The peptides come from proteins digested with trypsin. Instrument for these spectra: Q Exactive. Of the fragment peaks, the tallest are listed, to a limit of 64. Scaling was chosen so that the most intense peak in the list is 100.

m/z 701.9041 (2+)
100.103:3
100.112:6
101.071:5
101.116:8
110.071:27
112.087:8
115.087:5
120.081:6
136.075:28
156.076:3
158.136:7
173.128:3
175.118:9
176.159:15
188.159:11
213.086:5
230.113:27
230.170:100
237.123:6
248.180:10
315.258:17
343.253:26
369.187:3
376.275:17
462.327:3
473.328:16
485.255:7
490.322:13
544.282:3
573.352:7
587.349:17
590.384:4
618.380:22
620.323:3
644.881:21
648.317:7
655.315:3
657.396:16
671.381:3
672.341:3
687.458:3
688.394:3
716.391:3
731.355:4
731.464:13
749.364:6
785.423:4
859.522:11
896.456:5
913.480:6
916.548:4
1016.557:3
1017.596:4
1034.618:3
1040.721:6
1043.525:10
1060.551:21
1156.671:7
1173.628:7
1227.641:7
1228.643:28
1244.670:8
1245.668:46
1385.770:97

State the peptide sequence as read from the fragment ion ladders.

With a charge of 2+, the precursor at m/z 701.9041 amounts to 1401.794 Da as a neutral molecule.

y series, C-terminal residue first, counted from water plus a proton (19.018):
y2 230.113: +211.095 = perhaps N + P (order unknown)
y 544.282: +314.169 = a gap, not read here
y 672.341: +128.059 = Q
y 785.423: +113.082 = L/I
y 913.480: +128.057 = Q
y 1060.551: +147.071 = F
Step from the last y ion to MH+: 342.25 = L/I with the terminal +229.16

b fragments, read from the N-terminus, starting with one proton (1.007):
b1 343.253: +342.246 = L/I with the terminal +229.16
b2 490.322: +147.069 = F
b3 618.380: +128.058 = Q
b4 731.464: +113.084 = L/I
b5 859.522: +128.058 = Q
b6 916.548: +57.026 = G
b7 1017.596: +101.048 = T
Whole peptide (MH+, less water) minus the last b ion: 367.19 = a gap, not read here

Joining the ladders at b 1017.596 and y 230.113: 156.10 = R

These steps get as far as [TMT6plex]-LFQLQGTR{211.095}, leaving the gaps open. Leu and Ile weigh the same, so both are written L.

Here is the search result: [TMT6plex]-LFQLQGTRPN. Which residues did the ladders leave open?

PN accounts for the 211.095 gap (calc. 211.096).
Its calculated mass is 1401.793 Da, and the precursor gives 1401.794.

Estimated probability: 0.99
What each peak is:
y2 230.113
y5 544.282
y6 672.341
y7 785.423
y8 913.480
y9 1060.551
b1 343.253
b2 490.322
b3 618.380
b4 731.464
b5 859.522
b6 916.548
b7 1017.596
b8 2+ 587.349
y2-NH3 213.086
y3-NH3 369.187
y6-NH3 655.315
y8-NH3 896.456
y9-NH3 1043.525
b8-NH3 1156.671
a1 315.258
a2 462.327
a3 590.384
imm. Q 101.071
imm. R-NH3 112.087
imm. F 120.081
intact tag 230.170